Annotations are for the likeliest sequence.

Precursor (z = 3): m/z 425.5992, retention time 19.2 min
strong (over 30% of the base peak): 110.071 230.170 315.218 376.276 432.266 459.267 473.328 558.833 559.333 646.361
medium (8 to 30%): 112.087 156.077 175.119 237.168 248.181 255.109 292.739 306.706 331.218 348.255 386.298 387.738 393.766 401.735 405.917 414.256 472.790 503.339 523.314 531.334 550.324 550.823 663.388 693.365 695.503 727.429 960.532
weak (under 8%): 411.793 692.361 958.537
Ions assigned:
- 112.09: R-17 immonium
- 230.17: tag ion
- 237.17: y2^2
- 306.71: y3-17^2
- 315.22: y3^2
- 331.22: b1
- 376.28: y1
- 401.74: b5^2
- 414.26: b2-18
- 432.27: b2
- 472.79: y6^2
- 473.33: y2
- 503.34: a3
- 531.33: b3
- 646.36: b4
- 727.43: y4-17
Leading candidate: [+229.1629]-TTVDRPK[+229.1629] (very strong, 99%)
PTMs: a TMT 6/10/11-plex tag on the N-terminus and a TMT 6/10/11-plex tag on K7
Formula: C50[13C]8H101N13[15N]2O16
Precursor mass error: -0.2 ppm
Order taken from the database: none

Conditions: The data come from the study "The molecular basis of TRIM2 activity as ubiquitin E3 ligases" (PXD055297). Species listed for the study: Homo sapiens and Mus musculus. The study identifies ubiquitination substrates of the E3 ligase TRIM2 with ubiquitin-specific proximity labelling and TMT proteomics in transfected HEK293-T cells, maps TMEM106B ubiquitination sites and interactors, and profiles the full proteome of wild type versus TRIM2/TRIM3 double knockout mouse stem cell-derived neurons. The sample: method: TMT isobaric labelling, high pH reversed-phase fractionation, nanoLC-MS/MS DDA; fraction: fraction 11. Digested with trypsin. Ion dissociation was performed by HCD.